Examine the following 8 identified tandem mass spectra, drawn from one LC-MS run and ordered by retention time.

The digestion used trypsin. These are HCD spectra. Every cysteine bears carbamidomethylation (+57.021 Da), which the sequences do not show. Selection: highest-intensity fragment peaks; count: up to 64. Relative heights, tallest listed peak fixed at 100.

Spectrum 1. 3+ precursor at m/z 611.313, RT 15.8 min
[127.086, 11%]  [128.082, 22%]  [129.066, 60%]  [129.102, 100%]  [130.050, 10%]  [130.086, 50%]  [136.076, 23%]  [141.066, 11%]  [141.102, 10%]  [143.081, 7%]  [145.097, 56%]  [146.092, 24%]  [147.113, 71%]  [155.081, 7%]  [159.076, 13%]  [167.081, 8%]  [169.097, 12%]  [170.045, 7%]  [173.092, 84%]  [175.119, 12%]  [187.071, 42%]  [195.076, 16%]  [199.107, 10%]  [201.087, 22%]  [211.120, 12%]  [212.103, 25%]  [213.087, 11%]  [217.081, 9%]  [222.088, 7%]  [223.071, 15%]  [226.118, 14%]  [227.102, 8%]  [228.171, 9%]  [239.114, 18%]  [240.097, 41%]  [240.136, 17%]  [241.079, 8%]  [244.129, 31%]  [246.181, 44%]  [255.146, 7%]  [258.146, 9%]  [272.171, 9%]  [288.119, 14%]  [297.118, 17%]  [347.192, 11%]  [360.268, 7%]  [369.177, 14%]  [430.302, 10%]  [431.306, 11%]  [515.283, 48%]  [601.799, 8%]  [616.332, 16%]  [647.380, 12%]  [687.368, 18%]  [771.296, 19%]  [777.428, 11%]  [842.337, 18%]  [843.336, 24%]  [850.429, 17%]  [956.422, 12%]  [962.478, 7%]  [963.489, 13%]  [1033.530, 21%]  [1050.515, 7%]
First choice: KDPNSEKPATETYVPR [fairly high, 90%]
Matched intensity: 10%
Fragment ions:
* 136.076 = Y immonium
* 175.119 = y1
* 226.118 = b2-H2O
* 227.102 = b2-NH3
* 244.129 = b2
* 255.146 = y2-NH3
* 272.171 = y2
* 1033.530 = y9
* 1050.515 = b10-H2O
Probable co-eluting peptide: TAAEYATPAAEK (2+, m/z 611.80): y1 147.113, b2 173.092, y3 347.192, y5 515.283, y6 616.332, y7 687.368, y8 850.429

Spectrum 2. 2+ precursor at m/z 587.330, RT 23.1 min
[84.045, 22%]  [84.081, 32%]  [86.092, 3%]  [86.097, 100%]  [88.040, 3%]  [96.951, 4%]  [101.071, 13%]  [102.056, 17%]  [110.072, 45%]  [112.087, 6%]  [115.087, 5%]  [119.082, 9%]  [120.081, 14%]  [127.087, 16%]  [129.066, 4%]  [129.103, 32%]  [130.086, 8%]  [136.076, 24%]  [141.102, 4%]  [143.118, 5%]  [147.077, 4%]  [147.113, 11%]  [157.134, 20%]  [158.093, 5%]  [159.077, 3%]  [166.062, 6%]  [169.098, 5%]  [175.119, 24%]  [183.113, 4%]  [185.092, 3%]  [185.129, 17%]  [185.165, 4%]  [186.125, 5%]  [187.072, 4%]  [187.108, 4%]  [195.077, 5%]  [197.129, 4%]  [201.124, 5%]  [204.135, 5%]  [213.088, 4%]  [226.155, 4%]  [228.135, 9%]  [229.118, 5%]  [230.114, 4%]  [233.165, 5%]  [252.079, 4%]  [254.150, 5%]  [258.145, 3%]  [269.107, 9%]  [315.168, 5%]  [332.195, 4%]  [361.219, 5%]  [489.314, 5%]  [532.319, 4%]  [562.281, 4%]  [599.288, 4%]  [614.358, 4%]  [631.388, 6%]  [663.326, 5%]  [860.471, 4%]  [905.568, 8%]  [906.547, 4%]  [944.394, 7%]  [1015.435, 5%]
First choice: LALNVTTEQGK [high, 99%]
Matched intensity: 48%
Fragment ions:
* 84.045 = E-H2O immonium
* 84.081 = K-NH3 immonium
* 86.097 = L/I immonium
* 101.071 = Q immonium
* 102.056 = E immonium
* 129.103 = y1-H2O
* 130.086 = y1-NH3
* 147.113 = y1
* 157.134 = a2
* 185.129 = b2
* 186.125 = y2-H2O
* 187.108 = y2-NH3
* 204.135 = y2
* 315.168 = y3-NH3
* 332.195 = y3
* 562.281 = y5
* 663.326 = y6

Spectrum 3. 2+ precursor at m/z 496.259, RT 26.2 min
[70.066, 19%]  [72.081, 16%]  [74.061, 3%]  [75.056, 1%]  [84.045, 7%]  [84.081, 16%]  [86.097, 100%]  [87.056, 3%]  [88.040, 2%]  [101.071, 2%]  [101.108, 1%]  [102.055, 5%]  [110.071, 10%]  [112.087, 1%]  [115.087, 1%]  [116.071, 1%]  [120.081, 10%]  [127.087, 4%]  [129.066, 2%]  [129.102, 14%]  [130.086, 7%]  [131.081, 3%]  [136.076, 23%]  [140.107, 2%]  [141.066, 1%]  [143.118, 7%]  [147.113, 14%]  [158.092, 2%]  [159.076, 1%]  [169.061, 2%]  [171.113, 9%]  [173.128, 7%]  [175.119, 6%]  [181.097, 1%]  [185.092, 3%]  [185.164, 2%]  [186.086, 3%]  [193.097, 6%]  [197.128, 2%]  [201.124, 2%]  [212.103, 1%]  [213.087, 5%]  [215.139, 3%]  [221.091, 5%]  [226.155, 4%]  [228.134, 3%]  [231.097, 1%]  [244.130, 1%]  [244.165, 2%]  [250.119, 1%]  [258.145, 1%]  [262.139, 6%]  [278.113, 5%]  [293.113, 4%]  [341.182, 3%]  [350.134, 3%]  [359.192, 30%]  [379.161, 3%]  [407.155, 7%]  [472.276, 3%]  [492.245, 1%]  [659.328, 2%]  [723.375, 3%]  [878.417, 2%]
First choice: LGGYEIPDK [high, 99%]
Matched intensity: 73%
Fragment ions:
* 70.066 = P immonium
* 84.045 = E-H2O immonium
* 84.081 = K-NH3 immonium
* 86.097 = L/I immonium
* 88.040 = D immonium
* 101.108 = K immonium
* 102.055 = E immonium
* 129.102 = y1-H2O
* 130.086 = y1-NH3
* 136.076 = Y immonium
* 143.118 = a2
* 147.113 = y1
* 171.113 = b2
* 185.092 = int. PD-CO
* 193.097 = int. GY-CO
* 213.087 = int. PD
* 221.091 = int. GY
* 228.134 = b3
* 244.130 = y2-H2O
* 262.139 = y2
* 278.113 = int. GGY
* 293.113 = int. YE
* 341.182 = y3-H2O
* 350.134 = int. GYE
* 359.192 = y3
* 407.155 = int. GGYE
* 472.276 = y4
* 878.417 = y8

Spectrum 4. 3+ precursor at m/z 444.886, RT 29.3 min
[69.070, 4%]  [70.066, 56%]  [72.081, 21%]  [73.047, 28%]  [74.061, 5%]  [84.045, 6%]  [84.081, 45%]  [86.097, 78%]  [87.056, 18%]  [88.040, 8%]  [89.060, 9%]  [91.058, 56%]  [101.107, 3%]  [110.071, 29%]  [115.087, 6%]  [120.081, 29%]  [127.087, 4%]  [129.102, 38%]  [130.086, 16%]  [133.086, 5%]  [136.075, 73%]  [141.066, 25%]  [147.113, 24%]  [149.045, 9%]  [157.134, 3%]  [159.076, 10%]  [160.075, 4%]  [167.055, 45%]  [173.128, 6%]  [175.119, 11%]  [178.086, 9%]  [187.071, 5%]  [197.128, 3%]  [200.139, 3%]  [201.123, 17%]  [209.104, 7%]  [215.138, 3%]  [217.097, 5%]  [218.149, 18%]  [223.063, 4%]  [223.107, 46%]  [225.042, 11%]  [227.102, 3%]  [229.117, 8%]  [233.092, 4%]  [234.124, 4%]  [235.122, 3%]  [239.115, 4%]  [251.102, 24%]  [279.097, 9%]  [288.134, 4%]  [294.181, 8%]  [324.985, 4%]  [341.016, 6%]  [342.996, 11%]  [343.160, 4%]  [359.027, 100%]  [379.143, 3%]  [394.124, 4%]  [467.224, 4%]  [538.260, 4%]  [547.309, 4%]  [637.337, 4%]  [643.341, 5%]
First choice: ADYDIAHTLDAK [fairly high, 90%]
Matched intensity: 37%
Fragment ions:
* 74.061 = y1(2+)
* 84.081 = K-NH3 immonium
* 86.097 = L/I immonium
* 88.040 = D immonium
* 101.107 = K immonium
* 110.071 = H immonium
* 129.102 = y1-H2O
* 130.086 = y1-NH3
* 136.075 = Y immonium
* 147.113 = y1
* 159.076 = a2
* 187.071 = b2
* 200.139 = y2-H2O
* 201.123 = y2-NH3
* 218.149 = y2
* 394.124 = int. DYD
* 467.224 = int. HTLD
* 547.309 = y5

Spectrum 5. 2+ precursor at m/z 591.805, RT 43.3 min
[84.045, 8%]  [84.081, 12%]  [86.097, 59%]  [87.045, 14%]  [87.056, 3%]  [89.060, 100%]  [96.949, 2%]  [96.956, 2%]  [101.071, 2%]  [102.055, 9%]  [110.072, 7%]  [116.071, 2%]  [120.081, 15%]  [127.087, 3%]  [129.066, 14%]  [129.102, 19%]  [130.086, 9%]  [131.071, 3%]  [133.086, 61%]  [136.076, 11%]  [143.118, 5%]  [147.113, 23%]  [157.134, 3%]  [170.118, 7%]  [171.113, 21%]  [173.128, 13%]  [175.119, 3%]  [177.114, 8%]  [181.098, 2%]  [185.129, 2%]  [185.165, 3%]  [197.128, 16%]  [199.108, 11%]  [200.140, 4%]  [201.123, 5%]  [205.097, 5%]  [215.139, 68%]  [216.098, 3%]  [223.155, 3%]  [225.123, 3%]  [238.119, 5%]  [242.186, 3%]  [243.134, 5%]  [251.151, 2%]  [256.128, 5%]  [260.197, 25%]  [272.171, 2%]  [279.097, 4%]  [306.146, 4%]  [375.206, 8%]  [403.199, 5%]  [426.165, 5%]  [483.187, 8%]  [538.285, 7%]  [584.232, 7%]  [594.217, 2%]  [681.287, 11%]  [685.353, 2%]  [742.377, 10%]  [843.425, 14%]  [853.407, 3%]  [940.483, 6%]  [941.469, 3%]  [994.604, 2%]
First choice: EIPTGFYDIK [high, 99%]
Matched intensity: 50%
Fragment ions:
* 84.045 = E-H2O immonium
* 84.081 = K-NH3 immonium
* 86.097 = L/I immonium
* 102.055 = a1
* 120.081 = F immonium
* 129.102 = y1-H2O
* 130.086 = y1-NH3
* 136.076 = Y immonium
* 147.113 = y1
* 215.139 = a2
* 225.123 = b2-H2O
* 238.119 = int. PTG-H2O
* 242.186 = y2-H2O
* 243.134 = b2
* 256.128 = int. PTG
* 260.197 = y2
* 306.146 = int. TGF
* 403.199 = int. PTGF
* 426.165 = int. FYD
* 483.187 = int. GFYD
* 538.285 = y4
* 681.287 = int. PTGFYD
* 685.353 = y5
* 742.377 = y6
* 843.425 = y7
* 940.483 = y8

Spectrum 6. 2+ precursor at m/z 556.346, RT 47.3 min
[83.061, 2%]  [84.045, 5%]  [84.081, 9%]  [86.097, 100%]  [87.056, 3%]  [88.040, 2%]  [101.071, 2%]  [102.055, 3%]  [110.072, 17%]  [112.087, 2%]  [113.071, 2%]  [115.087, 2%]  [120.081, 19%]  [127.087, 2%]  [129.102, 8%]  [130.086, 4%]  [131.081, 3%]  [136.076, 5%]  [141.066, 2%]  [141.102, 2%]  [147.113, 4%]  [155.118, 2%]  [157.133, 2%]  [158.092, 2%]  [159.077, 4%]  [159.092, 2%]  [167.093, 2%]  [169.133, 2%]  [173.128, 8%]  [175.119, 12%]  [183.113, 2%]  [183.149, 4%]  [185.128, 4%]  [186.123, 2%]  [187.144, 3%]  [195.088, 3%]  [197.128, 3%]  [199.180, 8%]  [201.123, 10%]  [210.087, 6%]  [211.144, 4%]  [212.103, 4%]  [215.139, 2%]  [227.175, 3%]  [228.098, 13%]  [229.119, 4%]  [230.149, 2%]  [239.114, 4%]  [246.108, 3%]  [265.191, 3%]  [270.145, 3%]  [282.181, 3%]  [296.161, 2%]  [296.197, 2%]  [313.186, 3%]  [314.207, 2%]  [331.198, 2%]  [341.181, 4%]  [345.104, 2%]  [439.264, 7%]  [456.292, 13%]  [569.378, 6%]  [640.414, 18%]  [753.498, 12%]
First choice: ASSLLAIPLAR [high, 99%]
Matched intensity: 64%
Fragment ions:
* 86.097 = L/I immonium
* 112.087 = R-NH3 immonium
* 131.081 = a2
* 141.066 = b2-H2O
* 157.133 = int. LA-CO
* 158.092 = y1-NH3
* 159.077 = b2
* 173.128 = int. SL-CO
* 175.119 = y1
* 183.113 = int. SL-H2O
* 183.149 = int. IP-CO
* 185.128 = int. LA
* 199.180 = int. LL-CO
* 201.123 = int. SL
* 211.144 = int. IP
* 227.175 = int. LL
* 228.098 = b3-H2O
* 246.108 = b3
* 282.181 = int. AIP
* 296.197 = int. SLL-H2O
* 314.207 = int. SLL
* 341.181 = b4-H2O
* 439.264 = y4-NH3
* 456.292 = y4
* 569.378 = y5
* 640.414 = y6
* 753.498 = y7

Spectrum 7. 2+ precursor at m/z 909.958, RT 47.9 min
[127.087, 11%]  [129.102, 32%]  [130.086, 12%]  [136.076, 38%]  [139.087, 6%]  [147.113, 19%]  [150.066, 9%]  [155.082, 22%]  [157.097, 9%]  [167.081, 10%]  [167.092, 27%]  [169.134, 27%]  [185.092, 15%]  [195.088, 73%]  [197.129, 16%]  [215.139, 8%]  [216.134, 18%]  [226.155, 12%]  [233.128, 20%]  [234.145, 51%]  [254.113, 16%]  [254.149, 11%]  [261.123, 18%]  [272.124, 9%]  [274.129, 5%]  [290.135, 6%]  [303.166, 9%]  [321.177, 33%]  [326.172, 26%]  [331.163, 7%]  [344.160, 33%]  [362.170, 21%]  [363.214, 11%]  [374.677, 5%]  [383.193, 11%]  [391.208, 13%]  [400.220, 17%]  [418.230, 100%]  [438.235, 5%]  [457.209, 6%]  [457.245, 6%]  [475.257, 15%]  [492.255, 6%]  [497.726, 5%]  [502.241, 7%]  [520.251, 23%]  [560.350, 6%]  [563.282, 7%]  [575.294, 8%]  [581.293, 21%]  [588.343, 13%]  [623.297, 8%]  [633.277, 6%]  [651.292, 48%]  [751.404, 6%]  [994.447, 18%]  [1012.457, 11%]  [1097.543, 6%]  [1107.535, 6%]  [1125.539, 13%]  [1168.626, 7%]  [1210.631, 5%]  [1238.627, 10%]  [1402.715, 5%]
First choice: HGPVEMPYTLLYPSSK [high, 99%]
Matched intensity: 92%
Fragment ions:
* 127.087 = int. GP-CO
* 129.102 = y1-H2O
* 130.086 = y1-NH3
* 136.076 = Y immonium
* 147.113 = y1
* 155.082 = int. GP
* 157.097 = int. PS-CO
* 167.081 = int. PS-H2O
* 167.092 = a2
* 169.134 = int. PV-CO
* 185.092 = int. PS
* 195.088 = b2
* 197.129 = int. PV
* 215.139 = int. TL
* 216.134 = y2-H2O
* 233.128 = int. PY-CO
* 234.145 = y2
* 254.113 = int. PSS-H2O
* 254.149 = int. GPV
* 261.123 = int. PY
* 272.124 = int. PSS
* 274.129 = b3-H2O
* 303.166 = y3-H2O
* 321.177 = y3
* 326.172 = int. PVE
* 344.160 = int. PYT-H2O
* 362.170 = int. PYT
* 363.214 = a4
* 383.193 = int. GPVE
* 391.208 = b4
* 400.220 = y4-H2O
* 418.230 = y4
* 457.209 = int. PVEM
* 475.257 = int. PYTL
* 492.255 = a5
* 497.726 = b9-H2O(2+)
* 502.241 = b5-H2O
* 520.251 = b5
* 581.293 = y5
* 588.343 = int. PYTLL
* 623.297 = a6
* 633.277 = b6-H2O
* 651.292 = b6
* 751.404 = int. PYTLLY
* 994.447 = b9-H2O
* 1012.457 = b9
* 1097.543 = a10
* 1107.535 = b10-H2O
* 1125.539 = b10
* 1168.626 = y10
* 1210.631 = a11
* 1238.627 = b11

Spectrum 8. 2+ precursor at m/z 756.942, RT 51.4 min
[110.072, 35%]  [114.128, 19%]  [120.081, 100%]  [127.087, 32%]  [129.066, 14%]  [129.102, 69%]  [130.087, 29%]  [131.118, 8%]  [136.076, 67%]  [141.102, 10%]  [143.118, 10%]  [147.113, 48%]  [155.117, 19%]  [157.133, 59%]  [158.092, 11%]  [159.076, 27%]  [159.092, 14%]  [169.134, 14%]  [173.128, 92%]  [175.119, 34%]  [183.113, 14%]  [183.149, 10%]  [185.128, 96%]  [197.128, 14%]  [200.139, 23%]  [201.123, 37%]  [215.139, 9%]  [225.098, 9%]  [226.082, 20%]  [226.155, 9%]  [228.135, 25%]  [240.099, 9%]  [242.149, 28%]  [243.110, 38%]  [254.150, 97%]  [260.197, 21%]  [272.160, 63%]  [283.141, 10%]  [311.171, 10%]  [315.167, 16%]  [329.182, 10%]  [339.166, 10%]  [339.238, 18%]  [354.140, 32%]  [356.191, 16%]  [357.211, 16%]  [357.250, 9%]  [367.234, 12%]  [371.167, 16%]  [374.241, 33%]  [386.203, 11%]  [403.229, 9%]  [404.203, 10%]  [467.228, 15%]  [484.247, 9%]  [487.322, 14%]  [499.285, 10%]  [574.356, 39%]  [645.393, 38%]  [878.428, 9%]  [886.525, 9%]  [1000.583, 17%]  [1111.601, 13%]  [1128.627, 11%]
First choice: IASIQNQLASLNLK [high, 99%]
Matched intensity: 46%
Fragment ions:
* 129.102 = y1-H2O
* 130.087 = y1-NH3
* 147.113 = y1
* 157.133 = a2
* 185.128 = b2
* 254.150 = b3-H2O
* 260.197 = y2
* 272.160 = b3
* 311.171 = int. SIQ-H2O
* 315.167 = int. SLN
* 329.182 = int. SIQ
* 356.191 = int. IQN
* 357.211 = y3-NH3
* 367.234 = b4-H2O
* 371.167 = int. QNQ
* 374.241 = y3
* 386.203 = int. ASLN
* 484.247 = int. IQNQ
* 487.322 = y4
* 574.356 = y5
* 645.393 = y6
* 1000.583 = y9
* 1111.601 = y10-NH3
* 1128.627 = y10